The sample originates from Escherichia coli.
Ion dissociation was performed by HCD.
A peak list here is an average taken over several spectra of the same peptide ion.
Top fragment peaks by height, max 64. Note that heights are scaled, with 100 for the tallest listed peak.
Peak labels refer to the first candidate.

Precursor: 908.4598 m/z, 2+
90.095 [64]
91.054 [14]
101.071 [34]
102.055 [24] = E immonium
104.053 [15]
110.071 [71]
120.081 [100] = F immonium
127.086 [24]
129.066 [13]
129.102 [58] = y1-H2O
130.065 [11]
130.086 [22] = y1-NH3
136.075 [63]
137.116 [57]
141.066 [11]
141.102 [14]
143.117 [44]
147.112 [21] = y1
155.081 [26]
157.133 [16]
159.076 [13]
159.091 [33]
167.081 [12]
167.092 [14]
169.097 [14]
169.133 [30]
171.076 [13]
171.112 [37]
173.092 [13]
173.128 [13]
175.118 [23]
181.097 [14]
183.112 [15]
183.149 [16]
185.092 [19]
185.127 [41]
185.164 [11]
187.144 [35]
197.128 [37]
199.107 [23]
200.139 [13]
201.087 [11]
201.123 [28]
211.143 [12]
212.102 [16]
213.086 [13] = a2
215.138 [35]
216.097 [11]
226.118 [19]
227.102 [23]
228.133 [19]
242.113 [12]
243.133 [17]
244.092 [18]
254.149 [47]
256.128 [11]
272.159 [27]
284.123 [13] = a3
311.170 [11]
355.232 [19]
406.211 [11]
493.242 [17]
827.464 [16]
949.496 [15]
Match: E[-18.0106]EALNELDLDREFLK
Assignment confidence: toss-up
Next best: none found